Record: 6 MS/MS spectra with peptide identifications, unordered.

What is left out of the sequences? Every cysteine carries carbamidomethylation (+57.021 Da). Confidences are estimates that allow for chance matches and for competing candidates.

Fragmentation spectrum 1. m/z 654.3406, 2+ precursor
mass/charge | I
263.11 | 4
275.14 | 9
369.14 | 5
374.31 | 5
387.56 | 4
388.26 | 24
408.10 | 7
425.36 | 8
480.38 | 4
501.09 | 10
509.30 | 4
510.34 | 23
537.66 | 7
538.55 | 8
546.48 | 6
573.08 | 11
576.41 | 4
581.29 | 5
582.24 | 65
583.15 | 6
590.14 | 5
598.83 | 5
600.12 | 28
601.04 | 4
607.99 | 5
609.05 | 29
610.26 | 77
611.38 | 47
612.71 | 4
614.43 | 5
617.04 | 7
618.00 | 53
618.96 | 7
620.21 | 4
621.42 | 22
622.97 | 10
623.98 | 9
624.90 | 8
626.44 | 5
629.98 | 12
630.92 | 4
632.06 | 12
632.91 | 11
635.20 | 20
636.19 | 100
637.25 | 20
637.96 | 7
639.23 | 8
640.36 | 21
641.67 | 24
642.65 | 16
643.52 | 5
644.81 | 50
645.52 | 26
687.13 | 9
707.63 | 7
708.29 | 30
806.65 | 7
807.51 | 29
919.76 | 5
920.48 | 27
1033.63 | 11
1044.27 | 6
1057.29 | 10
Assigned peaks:
275.14 → b(2)
388.26 → b(3)
501.09 → b(4)
582.24 → b(5)-H2O
583.15 → b(5)-H2O isotope
600.12 → b(5)
601.04 → b(5) isotope
621.42 → y(7)
645.52 → precursor-H2O 2+
708.29 → y(8)
807.51 → y(9)
920.48 → y(10)
1033.63 → y(11)
Putative IDs:
  NCIIVSPDAGGAK[Label:13C(6)], secure
Monoisotopic mass: 1306.6647 Da
Precursor mass error: +1.5 ppm
Cleavages seen: 5 of 12
Precursor neutral mass: 1306.667 Da

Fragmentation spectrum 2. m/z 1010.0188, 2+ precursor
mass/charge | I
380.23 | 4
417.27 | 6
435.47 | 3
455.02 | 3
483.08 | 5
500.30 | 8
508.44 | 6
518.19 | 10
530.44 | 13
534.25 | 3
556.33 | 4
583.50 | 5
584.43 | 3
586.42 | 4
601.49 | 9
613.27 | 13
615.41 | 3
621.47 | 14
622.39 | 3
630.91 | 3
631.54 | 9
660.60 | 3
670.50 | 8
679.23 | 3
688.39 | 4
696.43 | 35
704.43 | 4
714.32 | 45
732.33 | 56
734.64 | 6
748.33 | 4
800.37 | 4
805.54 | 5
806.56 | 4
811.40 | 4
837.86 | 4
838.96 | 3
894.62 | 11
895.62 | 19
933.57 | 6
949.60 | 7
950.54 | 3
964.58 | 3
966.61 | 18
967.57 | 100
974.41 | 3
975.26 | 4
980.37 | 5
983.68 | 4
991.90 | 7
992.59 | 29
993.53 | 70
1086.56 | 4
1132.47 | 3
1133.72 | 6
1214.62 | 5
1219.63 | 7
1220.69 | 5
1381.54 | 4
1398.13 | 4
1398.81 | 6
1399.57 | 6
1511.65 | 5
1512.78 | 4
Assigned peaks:
380.23 → y(3)
508.44 → y(4)
601.49 → y(11)-H2O 2+
621.47 → y(5)
622.39 → y(5) isotope
734.64 → y(6)
800.37 → b(8)
805.54 → y(7)
933.57 → y(8)
1086.56 → b(11)
1214.62 → b(12)
1398.81 → b(14)
Putative IDs:
  GPMVSAQESQAQAILQQAR[Label:13C(6)], probable
Monoisotopic mass: 2018.0311 Da
Precursor mass error: -4.0 ppm
Cleavages seen: 7 of 18
Precursor neutral mass: 2018.023 Da

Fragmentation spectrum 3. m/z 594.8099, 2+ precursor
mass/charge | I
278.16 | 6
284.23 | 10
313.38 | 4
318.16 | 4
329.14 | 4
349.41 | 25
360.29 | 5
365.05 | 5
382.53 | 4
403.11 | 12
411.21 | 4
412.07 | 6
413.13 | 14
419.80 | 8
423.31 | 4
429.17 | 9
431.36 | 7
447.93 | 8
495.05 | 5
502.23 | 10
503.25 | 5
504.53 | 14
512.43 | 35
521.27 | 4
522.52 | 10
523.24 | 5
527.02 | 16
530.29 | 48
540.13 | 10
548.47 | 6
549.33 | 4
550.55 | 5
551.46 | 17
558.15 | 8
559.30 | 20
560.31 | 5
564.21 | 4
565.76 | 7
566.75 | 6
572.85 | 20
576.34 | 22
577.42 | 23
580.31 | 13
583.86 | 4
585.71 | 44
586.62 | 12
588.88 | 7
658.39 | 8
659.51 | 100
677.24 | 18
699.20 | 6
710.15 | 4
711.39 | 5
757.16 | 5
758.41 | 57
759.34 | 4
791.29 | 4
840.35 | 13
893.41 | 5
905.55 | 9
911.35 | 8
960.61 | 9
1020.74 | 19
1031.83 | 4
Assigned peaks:
278.16 → y(2)
284.23 → b(3)
349.41 → y(3)
413.13 → b(4)-H2O
431.36 → b(4)
512.43 → y(4)
530.29 → b(5)
559.30 → y(9) 2+
585.71 → precursor-H2O 2+
659.51 → y(5)
677.24 → b(6)
758.41 → y(6)
759.34 → y(6) isotope
840.35 → b(7)
893.41 → b(8)-H2O
905.55 → y(7)
911.35 → b(8)
1020.74 → y(8)
Putative IDs:
  APDFVFYAPR[Label:13C(6)], secure
Monoisotopic mass: 1187.6071 Da
Precursor mass error: -1.5 ppm
Cleavages seen: 8 of 9
Precursor neutral mass: 1187.605 Da

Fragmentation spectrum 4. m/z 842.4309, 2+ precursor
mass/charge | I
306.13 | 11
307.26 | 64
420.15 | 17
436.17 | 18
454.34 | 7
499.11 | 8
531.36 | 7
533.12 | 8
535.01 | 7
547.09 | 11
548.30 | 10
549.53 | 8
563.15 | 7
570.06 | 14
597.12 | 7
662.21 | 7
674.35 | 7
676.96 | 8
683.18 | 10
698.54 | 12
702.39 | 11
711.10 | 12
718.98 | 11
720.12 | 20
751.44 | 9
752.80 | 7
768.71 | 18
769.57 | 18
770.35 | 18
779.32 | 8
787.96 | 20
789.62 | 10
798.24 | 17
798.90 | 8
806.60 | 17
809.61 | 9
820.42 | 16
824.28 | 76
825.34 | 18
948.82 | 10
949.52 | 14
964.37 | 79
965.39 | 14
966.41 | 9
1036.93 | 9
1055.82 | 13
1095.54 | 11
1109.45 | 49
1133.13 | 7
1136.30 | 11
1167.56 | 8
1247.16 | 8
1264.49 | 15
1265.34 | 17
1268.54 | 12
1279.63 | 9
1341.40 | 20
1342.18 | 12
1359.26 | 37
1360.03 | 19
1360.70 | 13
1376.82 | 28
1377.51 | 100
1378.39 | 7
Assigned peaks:
307.26 → y(3)
420.15 → y(4)
531.36 → y(5)-NH3
676.96 → y(13) 2+
949.52 → y(9)
1109.45 → y(10)
1136.30 → b(11)
1264.49 → b(12)
1377.51 → b(13)
1378.39 → b(13) isotope
Putative IDs:
  MLSSGVCTSNVQLPGK[Label:13C(6)], secure
Monoisotopic mass: 1682.8427 Da
Precursor mass error: +2.7 ppm
Cleavages seen: 6 of 15
Precursor neutral mass: 1682.847 Da

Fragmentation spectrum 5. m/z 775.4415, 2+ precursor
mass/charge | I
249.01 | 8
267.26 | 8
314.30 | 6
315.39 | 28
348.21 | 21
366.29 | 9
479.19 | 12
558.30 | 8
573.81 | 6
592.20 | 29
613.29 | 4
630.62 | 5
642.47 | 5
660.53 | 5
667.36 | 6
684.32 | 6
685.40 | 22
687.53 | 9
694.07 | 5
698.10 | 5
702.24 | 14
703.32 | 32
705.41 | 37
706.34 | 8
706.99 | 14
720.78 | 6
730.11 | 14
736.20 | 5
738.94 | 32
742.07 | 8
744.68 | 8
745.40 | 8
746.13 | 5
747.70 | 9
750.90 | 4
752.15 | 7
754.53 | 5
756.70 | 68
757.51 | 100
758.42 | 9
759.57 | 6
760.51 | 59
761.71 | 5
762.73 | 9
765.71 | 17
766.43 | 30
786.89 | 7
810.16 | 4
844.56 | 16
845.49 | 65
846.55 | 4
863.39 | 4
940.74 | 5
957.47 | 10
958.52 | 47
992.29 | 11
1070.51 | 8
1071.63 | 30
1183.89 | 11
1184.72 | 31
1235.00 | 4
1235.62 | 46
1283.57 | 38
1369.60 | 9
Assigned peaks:
249.01 → b(2)-H2O
267.26 → b(2)
315.39 → y(2)
348.21 → b(3)-H2O
366.29 → b(3)
479.19 → b(4)
558.30 → y(4)
592.20 → b(5)
642.47 → y(11) 2+
685.40 → b(12) 2+
687.53 → y(5) or b(6)-H2O
705.41 → b(6)
706.34 → b(6) isotope
706.99 → y(12) 2+
766.43 → precursor-H2O 2+
845.49 → y(7)
846.55 → y(7) isotope
863.39 → b(8)
958.52 → y(8)
992.29 → b(9)
1071.63 → y(9)
1184.72 → y(10)
1235.62 → b(11)
1283.57 → y(11)
1369.60 → b(12)
Putative IDs:
  HEVLLISAEQDK[Label:13C(6)]R[Label:13C(6)], secure
Monoisotopic mass: 1548.8663 Da
Precursor mass error: +1.4 ppm
Cleavages seen: 10 of 12
Precursor neutral mass: 1548.868 Da

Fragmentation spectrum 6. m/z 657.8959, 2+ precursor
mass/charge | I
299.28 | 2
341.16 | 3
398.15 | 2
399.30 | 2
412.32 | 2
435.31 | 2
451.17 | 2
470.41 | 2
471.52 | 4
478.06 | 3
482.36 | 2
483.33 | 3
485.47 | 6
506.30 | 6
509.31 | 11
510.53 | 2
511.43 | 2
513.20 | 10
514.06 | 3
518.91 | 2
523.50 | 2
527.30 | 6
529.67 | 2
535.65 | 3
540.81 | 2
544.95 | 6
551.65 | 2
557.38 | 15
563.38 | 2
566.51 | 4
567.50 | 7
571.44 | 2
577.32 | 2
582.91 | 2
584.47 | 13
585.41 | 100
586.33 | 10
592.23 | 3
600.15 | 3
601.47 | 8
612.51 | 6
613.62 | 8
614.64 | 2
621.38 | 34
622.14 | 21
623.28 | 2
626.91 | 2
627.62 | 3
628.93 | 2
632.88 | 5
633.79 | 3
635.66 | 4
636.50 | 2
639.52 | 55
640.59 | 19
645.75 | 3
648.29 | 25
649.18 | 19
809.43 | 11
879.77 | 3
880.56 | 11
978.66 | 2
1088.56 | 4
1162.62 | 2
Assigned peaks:
506.30 → b(5)
509.31 → y(10) 2+
544.95 → y(11) 2+
601.47 → y(12) 2+
809.43 → y(8)
880.56 → y(9)
1088.56 → y(11)
1162.62 → b(12)
Putative IDs:
  LIAHAGSLTNLAK[Label:13C(6)], secure
Monoisotopic mass: 1313.7763 Da
Precursor mass error: +0.7 ppm
Cleavages seen: 6 of 12
Precursor neutral mass: 1313.777 Da

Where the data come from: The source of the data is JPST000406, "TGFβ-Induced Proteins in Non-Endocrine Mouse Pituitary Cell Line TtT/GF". Sample species: Mus musculus. For digestion, trypsin was used. Acquired on LTQ Orbitrap. Low-resolution MS/MS; allow 0.5 m/z on fragment masses.